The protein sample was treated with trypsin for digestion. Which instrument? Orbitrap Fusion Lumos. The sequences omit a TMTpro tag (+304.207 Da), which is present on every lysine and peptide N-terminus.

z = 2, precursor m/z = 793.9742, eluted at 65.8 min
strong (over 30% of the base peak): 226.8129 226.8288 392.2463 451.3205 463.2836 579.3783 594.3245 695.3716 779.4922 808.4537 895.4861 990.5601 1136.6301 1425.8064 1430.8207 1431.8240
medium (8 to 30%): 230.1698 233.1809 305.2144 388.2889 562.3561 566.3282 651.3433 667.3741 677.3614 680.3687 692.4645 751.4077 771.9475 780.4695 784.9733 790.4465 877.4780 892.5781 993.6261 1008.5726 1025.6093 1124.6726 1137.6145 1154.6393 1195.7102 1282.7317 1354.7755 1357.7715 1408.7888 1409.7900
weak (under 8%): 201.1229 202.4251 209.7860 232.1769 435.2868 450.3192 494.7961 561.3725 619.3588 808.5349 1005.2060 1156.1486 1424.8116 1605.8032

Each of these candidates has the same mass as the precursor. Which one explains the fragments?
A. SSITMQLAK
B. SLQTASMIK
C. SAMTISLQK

Pick C, SAMTISLQK. Tally of matched b and y ions: 4 for A, 4 for B and 16 for C.

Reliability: 99%
Assignments:
mz,ion
201.1229,int IS
305.2144,whole tag
392.2463,b1+
435.2868,a2+
451.3205,y1+
463.2836,b2+
562.3561,y2-NH3+
566.3282,a3+
579.3783,y2+
594.3245,b3+
667.3741,a4+
677.3614,b4-H2O+
692.4645,y3+
695.3716,b4+
779.4922,y4+
784.9733,precursor-H2O++
790.4465,b5-H2O+
808.4537,b5+
877.4780,b6-H2O+
892.5781,y5+
895.4861,b6+
990.5601,b7-H2O+
993.6261,y6+
1008.5726,b7+
1124.6726,y7+
1136.6301,b8+
1195.7102,y8+